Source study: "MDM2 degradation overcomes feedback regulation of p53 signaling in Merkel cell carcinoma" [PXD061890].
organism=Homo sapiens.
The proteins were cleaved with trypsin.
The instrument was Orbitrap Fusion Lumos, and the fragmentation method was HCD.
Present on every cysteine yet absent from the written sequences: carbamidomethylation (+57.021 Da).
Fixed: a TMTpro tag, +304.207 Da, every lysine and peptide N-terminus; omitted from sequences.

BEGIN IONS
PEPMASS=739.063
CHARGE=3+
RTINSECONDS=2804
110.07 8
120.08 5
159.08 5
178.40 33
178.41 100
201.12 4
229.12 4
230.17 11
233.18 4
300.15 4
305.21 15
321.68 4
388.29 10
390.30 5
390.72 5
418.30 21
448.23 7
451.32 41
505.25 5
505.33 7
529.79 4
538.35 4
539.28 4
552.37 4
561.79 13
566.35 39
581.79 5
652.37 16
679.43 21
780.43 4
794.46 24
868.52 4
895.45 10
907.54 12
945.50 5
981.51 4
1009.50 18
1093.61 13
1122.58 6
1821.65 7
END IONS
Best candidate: LSM(+15.99)QDNIGELDLDK (secure)
Formula: C82[13C]14H161N19[15N]4O33S
Explained intensity: 53%
Protein: KIF-binding protein (KIFBP, Q96EK5)
Cleavage: one end was not made by the enzyme
Assignments: 201.12 int. LD-CO, 229.12 int. LD, 300.15 int. IGE, 305.21 whole tag, 390.30 a1+, 418.30 b1+, 451.32 y1+, 505.33 b2+, 566.35 y2+, 652.37 b3+, 679.43 y3+, 780.43 b4+, 794.46 y4+, 895.45 b5+, 907.54 y5+, 945.50 b6-CH4SO+, 981.51 a6+, 1009.50 b6+, 1093.61 y7+, 1122.58 b7+